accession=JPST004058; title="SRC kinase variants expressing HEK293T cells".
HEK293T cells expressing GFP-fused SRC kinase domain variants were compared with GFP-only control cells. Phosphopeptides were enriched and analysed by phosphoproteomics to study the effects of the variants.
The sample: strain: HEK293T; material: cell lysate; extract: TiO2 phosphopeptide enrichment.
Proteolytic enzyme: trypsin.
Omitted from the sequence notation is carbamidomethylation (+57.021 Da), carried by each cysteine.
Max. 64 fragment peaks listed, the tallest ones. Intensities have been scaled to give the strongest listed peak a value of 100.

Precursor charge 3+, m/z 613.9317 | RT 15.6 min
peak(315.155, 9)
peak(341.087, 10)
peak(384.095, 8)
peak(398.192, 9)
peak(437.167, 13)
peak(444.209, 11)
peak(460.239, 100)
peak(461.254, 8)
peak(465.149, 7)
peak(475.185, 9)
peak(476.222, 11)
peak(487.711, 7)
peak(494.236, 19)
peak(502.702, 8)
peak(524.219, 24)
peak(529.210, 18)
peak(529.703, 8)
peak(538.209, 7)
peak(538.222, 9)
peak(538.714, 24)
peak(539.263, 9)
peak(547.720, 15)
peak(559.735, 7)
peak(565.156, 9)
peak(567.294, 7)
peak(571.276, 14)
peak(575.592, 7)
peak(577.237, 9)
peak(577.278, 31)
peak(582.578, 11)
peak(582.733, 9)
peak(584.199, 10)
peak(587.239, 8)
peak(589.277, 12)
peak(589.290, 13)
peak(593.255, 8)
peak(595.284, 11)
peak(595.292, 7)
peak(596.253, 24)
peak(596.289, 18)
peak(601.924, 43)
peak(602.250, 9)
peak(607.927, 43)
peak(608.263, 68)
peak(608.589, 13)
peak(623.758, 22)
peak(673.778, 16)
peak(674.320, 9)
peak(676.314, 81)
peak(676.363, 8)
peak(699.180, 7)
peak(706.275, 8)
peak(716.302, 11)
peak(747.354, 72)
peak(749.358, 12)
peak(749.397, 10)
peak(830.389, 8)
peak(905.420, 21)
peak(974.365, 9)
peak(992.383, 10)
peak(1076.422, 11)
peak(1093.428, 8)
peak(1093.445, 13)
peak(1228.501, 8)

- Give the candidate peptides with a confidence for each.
  1. ELHNTPY(+79.97)GTASEPSEK [98%]

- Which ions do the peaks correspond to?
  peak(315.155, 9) ?
peak(341.087, 10) PY(+79.97) internal
peak(384.095, 8) ?
peak(398.192, 9) ?
peak(437.167, 13) ?
peak(444.209, 11) y9-H2O 2+
peak(460.239, 100) y4
peak(461.254, 8) ?
peak(465.149, 7) ?
peak(475.185, 9) ?
peak(476.222, 11) b4-H2O
peak(487.711, 7) ?
peak(494.236, 19) b4
peak(502.702, 8) ?
peak(524.219, 24) ?
peak(529.210, 18) ?
peak(529.703, 8) ?
peak(538.209, 7) ?
peak(538.222, 9) b9-H2O 2+
peak(538.714, 24) b9-NH3 2+
peak(539.263, 9) ?
peak(547.720, 15) ?
peak(559.735, 7) ?
peak(565.156, 9) ?
peak(567.294, 7) ?
peak(571.276, 14) y5-H2O
peak(575.592, 7) ?
peak(577.237, 9) ?
peak(577.278, 31) b5-H2O
peak(582.578, 11) ?
peak(582.733, 9) b10 2+
peak(584.199, 10) ?
peak(587.239, 8) ?
peak(589.277, 12) y5
peak(589.290, 13) ?
peak(593.255, 8) ?
peak(595.284, 11) b5
peak(595.292, 7) ?
peak(596.253, 24) ?
peak(596.289, 18) ?
peak(601.924, 43) ?
peak(602.250, 9) ?
peak(607.927, 43) prec-H2O 3+
peak(608.263, 68) prec-NH3 3+
peak(608.589, 13) ?
peak(623.758, 22) ?
peak(673.778, 16) y12 2+
peak(674.320, 9) b6-H2O
peak(676.314, 81) y6
peak(676.363, 8) ?
peak(699.180, 7) ?
peak(706.275, 8) ?
peak(716.302, 11) ?
peak(747.354, 72) y7
peak(749.358, 12) ?
peak(749.397, 10) ?
peak(830.389, 8) y8-H2O
peak(905.420, 21) y9
peak(974.365, 9) b8-H2O
peak(992.383, 10) b8
peak(1076.422, 11) b9-NH3
peak(1093.428, 8) b9
peak(1093.445, 13) ?
peak(1228.501, 8) ?

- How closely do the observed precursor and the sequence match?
  m/z calculated: 613.9314. Resulting error: +0.5 ppm.

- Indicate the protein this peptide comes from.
  BTB/POZ domain-containing protein KCTD5 (KCTD5, Q9NXV2), residues 208 to 223.

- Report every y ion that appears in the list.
  y4, y5, y6, y7, y9 and y12.